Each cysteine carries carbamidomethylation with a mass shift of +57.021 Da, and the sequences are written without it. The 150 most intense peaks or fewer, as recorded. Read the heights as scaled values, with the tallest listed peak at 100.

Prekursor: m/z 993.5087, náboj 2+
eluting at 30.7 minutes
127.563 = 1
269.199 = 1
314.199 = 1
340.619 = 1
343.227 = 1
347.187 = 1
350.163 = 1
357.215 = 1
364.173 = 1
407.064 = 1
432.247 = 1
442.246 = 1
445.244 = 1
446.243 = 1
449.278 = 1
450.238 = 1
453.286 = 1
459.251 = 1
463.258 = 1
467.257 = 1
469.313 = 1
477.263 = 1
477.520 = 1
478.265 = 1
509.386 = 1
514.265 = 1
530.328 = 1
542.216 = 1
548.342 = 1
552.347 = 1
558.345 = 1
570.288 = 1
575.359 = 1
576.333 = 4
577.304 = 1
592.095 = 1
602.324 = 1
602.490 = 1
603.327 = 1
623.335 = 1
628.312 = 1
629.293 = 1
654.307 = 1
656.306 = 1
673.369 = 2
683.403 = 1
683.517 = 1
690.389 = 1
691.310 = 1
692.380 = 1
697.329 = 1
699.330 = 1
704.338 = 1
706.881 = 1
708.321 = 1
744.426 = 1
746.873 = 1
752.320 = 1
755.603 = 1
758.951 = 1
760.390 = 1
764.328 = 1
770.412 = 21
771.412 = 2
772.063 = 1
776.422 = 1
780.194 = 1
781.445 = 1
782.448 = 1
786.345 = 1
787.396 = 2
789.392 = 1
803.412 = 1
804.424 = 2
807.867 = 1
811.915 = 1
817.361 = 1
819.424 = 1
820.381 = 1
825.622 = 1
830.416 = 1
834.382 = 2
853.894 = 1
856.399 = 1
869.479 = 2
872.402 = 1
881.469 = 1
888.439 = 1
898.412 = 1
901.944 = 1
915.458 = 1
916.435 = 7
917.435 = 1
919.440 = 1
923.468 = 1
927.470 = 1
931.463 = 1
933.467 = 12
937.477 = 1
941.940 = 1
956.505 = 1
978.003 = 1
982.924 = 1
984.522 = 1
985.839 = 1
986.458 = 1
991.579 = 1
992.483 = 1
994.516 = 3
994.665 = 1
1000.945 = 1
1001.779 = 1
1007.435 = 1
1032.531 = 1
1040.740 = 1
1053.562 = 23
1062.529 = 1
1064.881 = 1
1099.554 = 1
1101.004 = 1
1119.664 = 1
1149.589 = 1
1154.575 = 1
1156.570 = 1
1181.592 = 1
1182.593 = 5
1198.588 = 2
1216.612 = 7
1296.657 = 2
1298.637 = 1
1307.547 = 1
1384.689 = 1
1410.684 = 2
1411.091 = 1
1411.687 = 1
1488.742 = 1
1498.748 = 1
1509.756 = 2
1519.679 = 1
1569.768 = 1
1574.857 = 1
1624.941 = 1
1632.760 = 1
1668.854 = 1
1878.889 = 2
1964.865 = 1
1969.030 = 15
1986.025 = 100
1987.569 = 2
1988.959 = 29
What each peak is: p = 1986.025, y10 = 1053.562, y7 = 770.412, b8 = 933.467, b8-NH3 = 916.435, b11 = 1216.612, y11 = 1182.593, b5 = 576.333, y12 = 1296.657, b7 = 804.424, y14 = 1509.756, b11-H2O = 1198.588, y8 = 869.479, y6 = 673.369, y7 13C = 771.412, b7-NH3 = 787.396, y13 = 1410.684, y15^2 = 811.915, b4 = 477.263, p-H2O^2 = 984.522, y9 = 956.505, y15-NH3^2 = 803.412, b15 = 1569.768, y14-NH3^2 = 746.873, b13 = 1384.689, b8-H2O = 915.458, b14 = 1498.748, b10-H2O = 1099.554, b4-H2O = 459.251, a5 = 548.342, internal PANAI = 467.257, a7 = 776.422, b8-NH3 13C = 917.435, y5 = 602.324, y13-NH3^2 = 697.329, y13 13C = 1411.687, b6 = 690.389, b4 13C = 478.265, y5 13C = 603.327
Sequence: YSILVNNEPSVPANAIER
Match probability: 0.99
Modifications: none | Molecular formula: C87H140N24O29 | Calculated mass: 1985.0218 Da | Intensity explained: 65% | Bonds covered: 13 of 17 | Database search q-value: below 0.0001 | Source protein: Polycystin cation channel PKD1/PKD2 domain-containing protein (PDIGIT_LOCUS4384, A0A9W4XNA8) | Residues: 154-171 | Taxon: Periconia digitata | Order not fixed by the main ion series: Y1-I3, I16-R18

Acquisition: Taxonomy: Periconia digitata. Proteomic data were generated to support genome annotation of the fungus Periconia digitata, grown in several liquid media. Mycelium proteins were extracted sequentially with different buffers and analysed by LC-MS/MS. Experimental condition: strain: Y3 (CNCM I-4278); material: mycelium. The proteins had been digested by trypsin. Mass spectrometer: timsTOF Pro.